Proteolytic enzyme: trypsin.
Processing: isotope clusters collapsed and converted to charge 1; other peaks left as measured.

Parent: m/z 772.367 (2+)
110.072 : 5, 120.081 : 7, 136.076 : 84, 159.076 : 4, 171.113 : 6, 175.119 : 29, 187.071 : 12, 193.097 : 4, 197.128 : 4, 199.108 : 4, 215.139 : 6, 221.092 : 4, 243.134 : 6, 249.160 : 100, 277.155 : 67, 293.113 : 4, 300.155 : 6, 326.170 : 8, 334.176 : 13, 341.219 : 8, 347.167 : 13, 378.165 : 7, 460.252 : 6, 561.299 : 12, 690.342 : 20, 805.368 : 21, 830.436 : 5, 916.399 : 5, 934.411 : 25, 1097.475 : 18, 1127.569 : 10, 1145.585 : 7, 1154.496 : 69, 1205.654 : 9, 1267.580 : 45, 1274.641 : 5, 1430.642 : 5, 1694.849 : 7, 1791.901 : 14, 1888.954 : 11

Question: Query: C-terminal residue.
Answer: Arginine (R).

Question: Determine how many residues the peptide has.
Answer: Residues: 13.

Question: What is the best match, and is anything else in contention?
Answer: IYLGYEDETIGDR
Match confidence: near certain
Could also be: none close

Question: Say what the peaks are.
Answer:
m/z 249.16: a2
m/z 136.08: immonium Y
m/z 1154.50: y10
m/z 277.16: b2
m/z 1267.58: y11
m/z 175.12: y1
m/z 934.41: y8
m/z 805.37: y7
m/z 690.34: y6
m/z 1097.48: y9
m/z 334.18: int. YLG
m/z 347.17: y3
m/z 561.30: y5
m/z 171.11: int. LG
m/z 460.25: y4
m/z 215.14: int. TI
m/z 1430.64: y12
m/z 916.40: y8-H2O
m/z 193.10: int. GY-CO
m/z 293.11: int. YE
m/z 221.09: int. GY
m/z 197.13: int. TI-H2O

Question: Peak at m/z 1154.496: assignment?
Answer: The ion observed at m/z 1154.496 is y10. It represents the last 10 residues (GYEDETIGDR), charge 1+.